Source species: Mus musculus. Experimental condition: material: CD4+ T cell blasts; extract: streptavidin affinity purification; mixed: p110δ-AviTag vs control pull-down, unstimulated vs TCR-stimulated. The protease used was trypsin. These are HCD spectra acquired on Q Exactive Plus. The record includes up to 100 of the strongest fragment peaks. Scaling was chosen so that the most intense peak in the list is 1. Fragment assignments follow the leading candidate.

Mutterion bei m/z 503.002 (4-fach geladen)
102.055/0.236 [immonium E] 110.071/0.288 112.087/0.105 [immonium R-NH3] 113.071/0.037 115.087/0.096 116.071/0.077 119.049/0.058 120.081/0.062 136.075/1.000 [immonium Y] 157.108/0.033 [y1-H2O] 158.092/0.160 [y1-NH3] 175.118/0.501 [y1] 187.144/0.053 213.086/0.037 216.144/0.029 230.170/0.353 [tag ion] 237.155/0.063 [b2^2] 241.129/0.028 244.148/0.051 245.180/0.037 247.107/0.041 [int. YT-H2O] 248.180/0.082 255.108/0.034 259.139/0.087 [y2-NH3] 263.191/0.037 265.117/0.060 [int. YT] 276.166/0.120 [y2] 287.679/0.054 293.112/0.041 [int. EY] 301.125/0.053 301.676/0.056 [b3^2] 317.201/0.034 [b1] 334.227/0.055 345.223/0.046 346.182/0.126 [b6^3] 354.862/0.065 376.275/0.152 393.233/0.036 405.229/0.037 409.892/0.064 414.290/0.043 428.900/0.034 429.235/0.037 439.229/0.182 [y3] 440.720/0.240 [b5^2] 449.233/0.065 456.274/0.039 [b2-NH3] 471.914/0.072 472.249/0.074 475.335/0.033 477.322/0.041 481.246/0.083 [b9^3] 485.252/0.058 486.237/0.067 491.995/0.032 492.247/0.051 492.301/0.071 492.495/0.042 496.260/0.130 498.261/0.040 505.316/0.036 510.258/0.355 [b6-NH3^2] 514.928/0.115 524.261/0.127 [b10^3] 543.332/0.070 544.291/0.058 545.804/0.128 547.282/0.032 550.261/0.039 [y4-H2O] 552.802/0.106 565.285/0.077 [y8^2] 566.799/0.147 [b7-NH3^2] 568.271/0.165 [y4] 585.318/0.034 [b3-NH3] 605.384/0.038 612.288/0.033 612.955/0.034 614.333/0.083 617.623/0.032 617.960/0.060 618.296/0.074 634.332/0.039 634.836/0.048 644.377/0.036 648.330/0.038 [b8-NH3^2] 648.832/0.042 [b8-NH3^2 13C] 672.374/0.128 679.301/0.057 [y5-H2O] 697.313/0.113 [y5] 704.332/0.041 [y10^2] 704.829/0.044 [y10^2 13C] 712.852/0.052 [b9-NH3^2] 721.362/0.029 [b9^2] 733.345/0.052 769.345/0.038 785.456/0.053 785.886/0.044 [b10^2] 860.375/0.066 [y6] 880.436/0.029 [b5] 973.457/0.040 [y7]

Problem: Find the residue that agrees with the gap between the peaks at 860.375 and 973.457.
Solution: The observed gap, 113.082, agrees with the residue mass of leucine or isoleucine (L/I), 113.084.

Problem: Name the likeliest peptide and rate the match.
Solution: (+229.16)-SREYDRLYEEYTR, probability 0.99

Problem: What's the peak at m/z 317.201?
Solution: The ion at m/z 317.201 is b1, corresponding to the first residue (S), charge 1+.

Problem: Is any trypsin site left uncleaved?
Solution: Yes, 2; the enzyme did not cut after R2 and R6.

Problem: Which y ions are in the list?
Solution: y1, y2, y3, y4, y5, y6, y7, y8 and y10.